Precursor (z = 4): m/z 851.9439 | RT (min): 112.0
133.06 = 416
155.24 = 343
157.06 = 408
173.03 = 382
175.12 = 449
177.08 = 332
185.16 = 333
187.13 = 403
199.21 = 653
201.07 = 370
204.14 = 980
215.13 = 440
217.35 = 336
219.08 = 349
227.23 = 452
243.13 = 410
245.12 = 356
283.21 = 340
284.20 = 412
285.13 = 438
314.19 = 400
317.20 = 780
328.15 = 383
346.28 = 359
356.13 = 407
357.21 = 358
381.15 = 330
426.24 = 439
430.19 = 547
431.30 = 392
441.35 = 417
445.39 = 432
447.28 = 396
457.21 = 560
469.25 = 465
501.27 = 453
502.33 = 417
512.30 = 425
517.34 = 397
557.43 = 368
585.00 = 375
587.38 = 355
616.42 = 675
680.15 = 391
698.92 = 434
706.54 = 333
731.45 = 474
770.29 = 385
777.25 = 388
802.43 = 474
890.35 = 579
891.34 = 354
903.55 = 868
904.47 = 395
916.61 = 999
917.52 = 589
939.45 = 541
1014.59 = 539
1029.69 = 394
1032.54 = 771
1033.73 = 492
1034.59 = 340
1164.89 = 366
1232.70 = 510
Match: AM[Oxidation]LQDMAILTGGQVISEEVGLSLETADVSLLGK (0.80); AMLQDM[Oxidation]AILTGGQVISEEVGLSLETADVSLLGK (0.10)
The fragments leave the site open.
Protein match: Chaperonin GroEL 2 (groEL2, A0QQU5)
Matched peaks, taking the likeliest candidate:
204.14: y2
219.08: b2
317.20: y3
430.19: y4
517.34: y5
616.42: y6
731.45: y7
777.25: b7
802.43: y8
890.35: b8
891.34: b8+i
903.55: y9
904.47: y9+i
1032.54: y10
1033.73: y10+i
1232.70: y12

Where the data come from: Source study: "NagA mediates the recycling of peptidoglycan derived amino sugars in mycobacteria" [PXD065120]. The sample is from Mycolicibacterium smegmatis. Sample conditions: material: whole cells; medium: Middlebrook 7H9; time: mid-exponential phase (OD600 0.8); genotype: wild type. The protease here was trypsin. Recorded on Orbitrap Fusion. Low-resolution MS/MS; allow 0.5 m/z on fragment masses.